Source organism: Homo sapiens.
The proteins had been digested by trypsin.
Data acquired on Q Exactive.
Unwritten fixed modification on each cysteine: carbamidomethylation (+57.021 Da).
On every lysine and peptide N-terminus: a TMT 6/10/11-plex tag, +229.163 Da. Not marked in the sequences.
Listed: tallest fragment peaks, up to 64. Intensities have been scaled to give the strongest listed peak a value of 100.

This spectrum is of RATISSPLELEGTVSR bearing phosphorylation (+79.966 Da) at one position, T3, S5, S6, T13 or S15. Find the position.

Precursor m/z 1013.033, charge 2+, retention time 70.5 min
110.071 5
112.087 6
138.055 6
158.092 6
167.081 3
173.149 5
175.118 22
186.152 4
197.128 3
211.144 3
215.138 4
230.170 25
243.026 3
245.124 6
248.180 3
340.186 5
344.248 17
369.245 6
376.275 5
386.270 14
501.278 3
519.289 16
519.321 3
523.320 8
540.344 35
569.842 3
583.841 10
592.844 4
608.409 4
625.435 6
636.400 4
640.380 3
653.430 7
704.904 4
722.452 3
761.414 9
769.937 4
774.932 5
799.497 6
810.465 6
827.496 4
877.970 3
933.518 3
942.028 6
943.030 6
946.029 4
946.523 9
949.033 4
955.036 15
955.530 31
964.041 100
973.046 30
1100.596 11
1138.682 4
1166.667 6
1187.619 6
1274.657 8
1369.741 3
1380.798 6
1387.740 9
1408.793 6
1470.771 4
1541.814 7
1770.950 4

The peptide is RAT[+79.9663]ISSPLELEGTVSR, with the modification on T3. The evidence from y12 at 1274.657 and y13 at 1387.740 fits T3 and not S5. For y11 at 1187.619, y12 at 1274.657 and y13 at 1387.740, T3 gives a match and placement on S6 gives none. ion(s): y5 at 519.289, y10 at 1100.596 and y13 at 1387.740 | fits: T3 | does not fit: T13.

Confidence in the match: 99%
Identified fragments: y1 (175.118); y5 (519.289); y7 (761.414); y10 (1100.596); y11 (1187.619); y12 (1274.657); y13 (1387.740); b1 (386.270); y1-NH3 (158.092); y2-NH3 (245.124); y5-H2O (501.278); y13-H2O (1369.741); y14-H3PO4 (1470.771); y15-H3PO4 (1541.814); b3-H3PO4 (540.344); b4-H3PO4 (653.430); b6-H3PO4 (827.496); b8-H3PO4++ (519.321); b9-H3PO4 (1166.667); b9-H3PO4++ (583.841); b10-H3PO4++ (640.380); b11-H3PO4 (1408.793); b11-H3PO4++ (704.904); p-H3PO4++ (964.041); int(PL) (211.144); int(PLE) (340.186); R-NH3 immonium (112.087); tag ion (230.170)